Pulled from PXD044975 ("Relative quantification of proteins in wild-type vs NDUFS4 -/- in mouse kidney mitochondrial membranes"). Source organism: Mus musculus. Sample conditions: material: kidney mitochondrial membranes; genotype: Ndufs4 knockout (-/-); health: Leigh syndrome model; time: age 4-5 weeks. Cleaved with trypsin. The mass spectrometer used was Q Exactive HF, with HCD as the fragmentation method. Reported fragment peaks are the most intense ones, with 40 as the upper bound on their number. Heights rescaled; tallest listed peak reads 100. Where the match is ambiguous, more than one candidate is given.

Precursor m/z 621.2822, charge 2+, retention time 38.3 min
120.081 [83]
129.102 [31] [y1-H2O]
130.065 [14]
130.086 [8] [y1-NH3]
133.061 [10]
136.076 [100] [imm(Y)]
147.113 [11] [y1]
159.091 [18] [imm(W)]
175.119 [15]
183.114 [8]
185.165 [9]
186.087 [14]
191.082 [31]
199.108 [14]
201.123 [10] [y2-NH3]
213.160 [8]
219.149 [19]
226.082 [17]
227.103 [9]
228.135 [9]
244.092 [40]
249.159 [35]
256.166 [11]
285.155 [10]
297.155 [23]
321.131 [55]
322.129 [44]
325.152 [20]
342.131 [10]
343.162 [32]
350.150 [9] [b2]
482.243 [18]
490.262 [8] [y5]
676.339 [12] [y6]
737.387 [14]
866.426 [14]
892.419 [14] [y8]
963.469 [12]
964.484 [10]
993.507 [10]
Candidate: YWTDWGTNAK (0.85)
PTMs: none | Molecular formula: C58H76N14O17 | Theoretical neutral mass: 1240.5513 Da | Precursor error: -1.2 ppm | Cleavages seen: 4 of 9 | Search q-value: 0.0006 | Observed mass: 1240.550 Da | Order taken from the database: Y1-W2, T3-D4, G6-A9